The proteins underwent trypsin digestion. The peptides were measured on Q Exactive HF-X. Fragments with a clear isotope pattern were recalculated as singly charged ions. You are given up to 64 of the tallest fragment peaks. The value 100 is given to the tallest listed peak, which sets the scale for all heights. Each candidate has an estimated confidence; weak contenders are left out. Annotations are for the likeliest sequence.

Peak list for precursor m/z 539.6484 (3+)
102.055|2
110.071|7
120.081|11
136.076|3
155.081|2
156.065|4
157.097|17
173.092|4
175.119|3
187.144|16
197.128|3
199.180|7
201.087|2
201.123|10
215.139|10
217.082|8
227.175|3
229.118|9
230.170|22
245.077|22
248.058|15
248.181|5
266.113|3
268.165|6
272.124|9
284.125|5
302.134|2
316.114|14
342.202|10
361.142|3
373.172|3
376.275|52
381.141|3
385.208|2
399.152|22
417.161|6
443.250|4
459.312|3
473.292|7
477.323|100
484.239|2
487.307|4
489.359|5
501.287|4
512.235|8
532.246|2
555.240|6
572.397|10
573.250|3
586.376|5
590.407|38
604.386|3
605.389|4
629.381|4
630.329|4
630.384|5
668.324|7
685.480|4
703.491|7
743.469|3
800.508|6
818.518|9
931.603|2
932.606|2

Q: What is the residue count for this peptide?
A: Residue count: 13.

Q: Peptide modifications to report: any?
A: Yes, this peptide carries a TMT 6/10/11-plex tag on K13.

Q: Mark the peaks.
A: 376.275 y1+, 477.323 y2+, 590.407 y3+, 703.491 y4+, 818.518 y5+, 931.603 y6+, 157.097 b2+, 272.124 b3+, 573.250 b6+, 459.312 y2-H2O+, 572.397 y3-H2O+, 685.480 y4-H2O+, 800.508 y5-H2O+, 555.240 b6-H2O+, 668.324 b7-H2O+, 155.081 int. AT-H2O, 173.092 int. AT, 187.144 int. TI-CO, 197.128 int. TI-H2O, 199.180 int. II-CO, 201.087 int. EA, 201.123 int. ID-CO, 215.139 int. TI, 217.082 int. DE-CO, 227.175 int. II, 229.118 int. ID, 245.077 int. DE, 284.125 int. EAT-H2O, 302.134 int. EAT, 316.114 int. DEA, 342.202 int. IID, 417.161 int. DEAT, 443.250 int. TIID, 102.055 immonium E, 230.170 intact tag, 932.606 y6+ isotope

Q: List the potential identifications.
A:
1. GVDEATIIDILTK[TMT6plex]	confident, 99%